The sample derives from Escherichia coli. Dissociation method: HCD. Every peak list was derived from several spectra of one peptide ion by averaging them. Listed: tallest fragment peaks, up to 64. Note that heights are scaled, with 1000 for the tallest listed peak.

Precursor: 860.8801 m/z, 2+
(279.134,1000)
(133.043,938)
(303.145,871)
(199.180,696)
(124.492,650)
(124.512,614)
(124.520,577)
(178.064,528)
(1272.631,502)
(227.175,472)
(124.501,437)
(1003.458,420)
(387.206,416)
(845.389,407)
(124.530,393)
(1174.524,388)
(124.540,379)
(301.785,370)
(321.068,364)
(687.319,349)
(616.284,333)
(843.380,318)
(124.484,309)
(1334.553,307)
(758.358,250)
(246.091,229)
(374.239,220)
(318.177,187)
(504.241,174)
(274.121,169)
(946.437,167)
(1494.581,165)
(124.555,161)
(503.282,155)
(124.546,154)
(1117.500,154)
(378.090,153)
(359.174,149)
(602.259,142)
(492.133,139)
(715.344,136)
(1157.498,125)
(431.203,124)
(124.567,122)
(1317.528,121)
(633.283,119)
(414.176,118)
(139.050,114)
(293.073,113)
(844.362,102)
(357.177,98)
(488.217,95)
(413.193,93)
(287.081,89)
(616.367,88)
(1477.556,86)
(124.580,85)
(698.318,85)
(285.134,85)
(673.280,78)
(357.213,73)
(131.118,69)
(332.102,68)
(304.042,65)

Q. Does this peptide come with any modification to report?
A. Yes, as follows: carbamidomethylation on C3 and carbamidomethylation on C4.

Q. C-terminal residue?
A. Phenylalanine, written F.

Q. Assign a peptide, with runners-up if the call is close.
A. ILC[+57.0215]C[+57.0215]GNGTSAANAQHF, probability 99%

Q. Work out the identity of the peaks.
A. 133.043 [imm C(cam)]; 303.145 [y2]; 199.180 [a2]; 227.175 [b2]; 1003.458 [y10]; 387.206 [b3]; 845.389 [y8]; 1174.524 [y12]; 687.319 [y6]; 616.284 [y5]; 1334.553 [y13]; 758.358 [y7]; 946.437 [y9]; 1494.581 [y14]; 1117.500 [y11]; 378.090 [internal-C[+57.0215]C[+57.0215]G]; 492.133 [internal-C[+57.0215]C[+57.0215]GN]; 1157.498 [y12-NH3]; 431.203 [y3]; 1317.528 [y13-NH3]; 414.176 [y3-NH3]; 413.193 [y3-H2O]; 1477.556 [y14-NH3]; 285.134 [y2-H2O]; 332.102 [internal-C[+57.0215]GN]

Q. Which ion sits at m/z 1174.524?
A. The m/z 1174.524 peak is y12, meaning the last 12 residues (GNGTSAANAQHF), charge 1+.

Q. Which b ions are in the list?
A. b2 and b3.